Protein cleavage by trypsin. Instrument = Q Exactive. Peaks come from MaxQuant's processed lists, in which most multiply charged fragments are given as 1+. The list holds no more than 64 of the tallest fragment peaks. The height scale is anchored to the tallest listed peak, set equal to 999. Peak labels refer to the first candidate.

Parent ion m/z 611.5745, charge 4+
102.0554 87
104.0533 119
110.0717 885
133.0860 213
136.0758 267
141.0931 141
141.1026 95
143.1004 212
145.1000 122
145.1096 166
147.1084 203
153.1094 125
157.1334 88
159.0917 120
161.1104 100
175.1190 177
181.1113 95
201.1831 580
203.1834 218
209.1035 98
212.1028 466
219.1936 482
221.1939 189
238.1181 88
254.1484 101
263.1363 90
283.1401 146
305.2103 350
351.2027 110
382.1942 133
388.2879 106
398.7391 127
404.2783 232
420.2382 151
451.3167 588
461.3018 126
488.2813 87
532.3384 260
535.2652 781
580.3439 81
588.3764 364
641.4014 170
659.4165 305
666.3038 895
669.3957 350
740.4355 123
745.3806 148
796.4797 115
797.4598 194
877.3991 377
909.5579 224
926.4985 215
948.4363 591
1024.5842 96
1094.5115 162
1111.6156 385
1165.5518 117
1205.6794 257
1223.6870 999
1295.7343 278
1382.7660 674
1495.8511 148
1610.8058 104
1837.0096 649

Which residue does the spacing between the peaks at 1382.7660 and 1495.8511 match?
With a residue mass of 113.0841, leucine or isoleucine (L/I) matches the gap of 113.0851.

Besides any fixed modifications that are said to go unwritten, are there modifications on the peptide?
Yes, it has an iTRAQ 8-plex tag on the N-terminus and an iTRAQ 8-plex tag on K17.

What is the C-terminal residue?
K, lysine.

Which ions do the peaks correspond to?
  104.0533 imm. M
  110.0717 imm. H
  209.1035 int. HA
  212.1028 int. PN
  283.1401 int. PNA
  305.2103 cleaved tag
  398.7391 y4 2+
  420.2382 b1
  451.3167 y1
  535.2652 b2
  588.3764 y2
  641.4014 y3-H2O
  659.4165 y3
  666.3038 b3
  877.3991 b5
  909.5579 y5
  948.4363 b6
  1024.5842 y6
  1111.6156 y7
  1295.7343 y9
  1382.7660 y10
  1495.8511 y11

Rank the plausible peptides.
[iTRAQ8plex]-DDMPNALSALSDLHAHK[iTRAQ8plex] 0.99

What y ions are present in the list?
y1, y2, y3, y4, y5, y6, y7, y9, y10 and y11.

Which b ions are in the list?
b1, b2, b3, b5 and b6.